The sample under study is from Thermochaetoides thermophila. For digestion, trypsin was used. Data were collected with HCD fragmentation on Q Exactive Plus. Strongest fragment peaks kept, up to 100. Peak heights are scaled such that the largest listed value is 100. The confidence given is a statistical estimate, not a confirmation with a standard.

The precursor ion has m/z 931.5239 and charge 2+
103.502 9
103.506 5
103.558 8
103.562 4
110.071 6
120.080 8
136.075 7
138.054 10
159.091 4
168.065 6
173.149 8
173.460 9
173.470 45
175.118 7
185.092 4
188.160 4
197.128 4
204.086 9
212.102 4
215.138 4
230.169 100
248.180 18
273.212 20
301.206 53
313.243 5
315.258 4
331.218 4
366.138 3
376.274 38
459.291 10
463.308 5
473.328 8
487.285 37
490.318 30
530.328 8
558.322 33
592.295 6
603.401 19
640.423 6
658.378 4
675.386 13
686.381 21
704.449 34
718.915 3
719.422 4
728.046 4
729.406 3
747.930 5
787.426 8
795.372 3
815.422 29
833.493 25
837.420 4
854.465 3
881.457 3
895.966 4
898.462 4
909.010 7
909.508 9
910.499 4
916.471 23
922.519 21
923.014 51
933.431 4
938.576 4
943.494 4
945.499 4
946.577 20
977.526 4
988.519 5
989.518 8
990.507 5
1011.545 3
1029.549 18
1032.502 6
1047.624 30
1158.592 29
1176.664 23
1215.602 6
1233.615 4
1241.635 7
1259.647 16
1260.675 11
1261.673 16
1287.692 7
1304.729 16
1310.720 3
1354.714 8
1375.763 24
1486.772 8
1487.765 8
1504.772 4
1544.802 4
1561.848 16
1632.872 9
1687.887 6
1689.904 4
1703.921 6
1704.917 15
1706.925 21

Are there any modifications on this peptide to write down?
Yes, the peptide bears a TMT 6/10/11-plex tag on the N-terminus and a TMT 6/10/11-plex tag on K12.

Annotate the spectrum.
| m/z | ion |
|---|---|
| 376.27 | y1 |
| 490.32 | y2 |
| 603.40 | y3 |
| 704.45 | y4 |
| 833.49 | y5 |
| 946.58 | y6 |
| 1047.62 | y7 |
| 1176.66 | y8 |
| 1304.73 | y9 |
| 1375.76 | y10 |
| 1561.85 | y11 |
| 301.21 | b1 |
| 487.29 | b2 |
| 558.32 | b3 |
| 686.38 | b4 |
| 815.42 | b5 |
| 916.47 | b6 |
| 1029.55 | b7 |
| 1158.59 | b8 |
| 1259.65 | b9 |
| 1486.77 | b11 |
| 1287.69 | y9-NH3 |
| 1544.80 | y11-NH3 |
| 898.46 | b6-H2O |
| 1011.55 | b7-H2O |
| 1241.64 | b9-H2O |
| 1354.71 | b10-H2O |
| 273.21 | a1 |
| 459.29 | a2 |
| 530.33 | a3 |
| 787.43 | a5 |
| 922.52 | precursor-H2O++ |
| 923.01 | precursor-NH3++ |
| 197.13 | TL-H2O internal |
| 215.14 | TL internal |
| 159.09 | immonium W |
| 230.17 | tag ion |
| 1487.77 | b11 isotope |

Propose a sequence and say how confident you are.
{"[TMT6plex]-AWAQETLETLNK[TMT6plex]": "high"}